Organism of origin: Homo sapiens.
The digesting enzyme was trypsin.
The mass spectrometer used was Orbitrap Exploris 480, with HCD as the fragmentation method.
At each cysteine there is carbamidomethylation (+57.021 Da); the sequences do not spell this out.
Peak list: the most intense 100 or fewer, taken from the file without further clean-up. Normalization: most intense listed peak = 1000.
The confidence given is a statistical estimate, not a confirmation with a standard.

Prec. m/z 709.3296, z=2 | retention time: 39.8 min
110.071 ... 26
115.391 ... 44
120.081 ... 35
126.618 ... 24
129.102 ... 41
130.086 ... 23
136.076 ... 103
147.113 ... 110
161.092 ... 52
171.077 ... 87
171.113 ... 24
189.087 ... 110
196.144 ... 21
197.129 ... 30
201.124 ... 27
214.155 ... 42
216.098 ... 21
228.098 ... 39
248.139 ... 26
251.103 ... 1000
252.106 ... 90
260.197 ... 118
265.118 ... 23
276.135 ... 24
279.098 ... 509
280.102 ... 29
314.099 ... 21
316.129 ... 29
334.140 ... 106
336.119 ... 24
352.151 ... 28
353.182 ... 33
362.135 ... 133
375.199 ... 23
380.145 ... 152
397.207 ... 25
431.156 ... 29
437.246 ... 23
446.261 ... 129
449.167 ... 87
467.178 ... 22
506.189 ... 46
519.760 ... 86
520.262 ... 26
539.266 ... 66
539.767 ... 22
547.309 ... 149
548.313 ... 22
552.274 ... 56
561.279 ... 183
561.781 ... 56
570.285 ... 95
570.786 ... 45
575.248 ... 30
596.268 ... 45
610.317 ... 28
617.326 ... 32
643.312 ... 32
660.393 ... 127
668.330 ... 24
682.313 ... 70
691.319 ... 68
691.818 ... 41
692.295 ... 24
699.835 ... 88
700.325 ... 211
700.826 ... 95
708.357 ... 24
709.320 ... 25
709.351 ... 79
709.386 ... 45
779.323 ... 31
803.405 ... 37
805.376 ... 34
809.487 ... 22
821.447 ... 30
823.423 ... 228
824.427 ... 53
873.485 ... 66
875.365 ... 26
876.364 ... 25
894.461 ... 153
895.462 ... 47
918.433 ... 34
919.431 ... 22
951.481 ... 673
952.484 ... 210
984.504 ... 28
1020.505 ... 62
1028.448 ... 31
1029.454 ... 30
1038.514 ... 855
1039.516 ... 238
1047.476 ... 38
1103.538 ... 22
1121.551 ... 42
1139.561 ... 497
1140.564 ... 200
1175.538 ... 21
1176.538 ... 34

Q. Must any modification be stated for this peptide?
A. Yes. Reportable: dioxidation on M7.

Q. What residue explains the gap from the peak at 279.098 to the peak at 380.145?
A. That is a gap of 101.047, so it matches threonine (T) (residue mass 101.048).

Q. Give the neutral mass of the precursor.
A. 1416.645 Da [(m/z − 1.00728) × 2].

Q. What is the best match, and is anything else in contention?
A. DYTSGAM(diox)LTGELK
Assignment confidence: fairly high, 90%

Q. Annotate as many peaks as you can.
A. 147.113 (y1), 260.197 (y2), 446.261 (y4), 547.309 (y5), 660.393 (y6), 823.423 (y7), 894.461 (y8), 951.481 (y9), 1038.514 (y10), 519.760 (y10²⁺), 1139.561 (y11), 570.285 (y11²⁺), 279.098 (b2), 380.145 (b3), 467.178 (b4), 129.102 (y1-H2O), 130.086 (y1-NH3), 1020.505 (y10-H2O), 1121.551 (y11-H2O), 561.279 (y11-H2O²⁺), 362.135 (b3-H2O), 449.167 (b4-H2O), 506.189 (b5-H2O), 251.103 (a2), 352.151 (a3), 700.325 (parent-H2O²⁺), 161.092 (internal TS-CO), 171.077 (internal TS-H2O), 189.087 (internal TS), 216.098 (internal SGA), 265.118 (internal YT), 136.076 (imm. Y), 252.106 (a2+i), 280.102 (b2+i), 520.262 (y10²⁺+i), 548.313 (y5+i), 561.781 (y11-H2O²⁺+i), 570.786 (y11²⁺+i), 700.826 (parent-H2O²⁺+i), 824.427 (y7+i), 895.462 (y8+i), 952.484 (y9+i), 1039.516 (y10+i), 1140.564 (y11+i)

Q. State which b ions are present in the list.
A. b2, b3 and b4.

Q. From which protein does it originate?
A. Tryptophan--tRNA ligase, cytoplasmic (WARS1, P23381), residues 419 to 431.